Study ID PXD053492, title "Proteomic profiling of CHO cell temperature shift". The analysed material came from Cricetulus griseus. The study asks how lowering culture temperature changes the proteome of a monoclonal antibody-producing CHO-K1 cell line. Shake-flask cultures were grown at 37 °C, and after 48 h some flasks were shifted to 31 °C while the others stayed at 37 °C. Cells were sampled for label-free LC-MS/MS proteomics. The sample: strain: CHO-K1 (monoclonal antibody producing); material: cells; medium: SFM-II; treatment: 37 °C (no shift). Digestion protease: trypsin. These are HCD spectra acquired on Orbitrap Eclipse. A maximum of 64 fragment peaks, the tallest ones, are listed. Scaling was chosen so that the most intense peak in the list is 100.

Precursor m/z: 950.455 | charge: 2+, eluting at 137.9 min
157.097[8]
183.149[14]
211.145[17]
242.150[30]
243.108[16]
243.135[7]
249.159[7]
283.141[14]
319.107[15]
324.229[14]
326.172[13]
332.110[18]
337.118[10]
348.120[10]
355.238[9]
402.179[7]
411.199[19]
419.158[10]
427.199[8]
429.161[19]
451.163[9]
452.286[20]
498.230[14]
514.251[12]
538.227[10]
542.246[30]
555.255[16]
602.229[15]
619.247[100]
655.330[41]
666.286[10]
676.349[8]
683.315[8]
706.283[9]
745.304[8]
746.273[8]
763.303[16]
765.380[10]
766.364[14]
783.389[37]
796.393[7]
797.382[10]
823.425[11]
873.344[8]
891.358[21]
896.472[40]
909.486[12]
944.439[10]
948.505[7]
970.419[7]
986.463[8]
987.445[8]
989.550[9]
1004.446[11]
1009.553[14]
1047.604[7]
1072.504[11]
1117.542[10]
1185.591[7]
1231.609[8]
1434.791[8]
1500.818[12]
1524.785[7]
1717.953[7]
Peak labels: y3 at 337.118, y4 at 451.163, y6 at 619.247, y7 at 706.283, y8 at 763.303, y9 at 891.358, y10 at 1004.446, b3 at 332.110, b4 at 429.161, b5 at 542.246, b6 at 655.330, b7 at 783.389, b8 at 896.472, b9 at 1009.553, y3-H2O at 319.107, y6-NH3 at 602.229, y8-NH3 at 746.273, y9-H2O at 873.344, b7-H2O at 765.380, b7-NH3 at 766.364, a5 at 514.251, PL-CO internal at 183.149, PL internal at 211.145, LQ internal at 242.150, NQ internal at 243.108, PAN internal at 283.141, PLL internal at 324.229, DPL internal at 326.172, PANQ internal at 411.199, PLLQ internal at 452.286, PANQS internal at 498.230
Likeliest peptide: TDDPLLQLLQGSPANQSC
Est. probability: 99%
Mods: none; Theoretical neutral mass: 1898.9044 Da; Explained intensity: 68%; Bond coverage: 12 of 17; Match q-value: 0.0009; From protein: m7GpppX diphosphatase (Dcps, G3HFJ1); Protein positions: 322-339; Organism: Cricetulus griseus; Neutral mass: 1898.895 Da; Stretches of unproven order: T1-D3, P13-A14, Q16-C18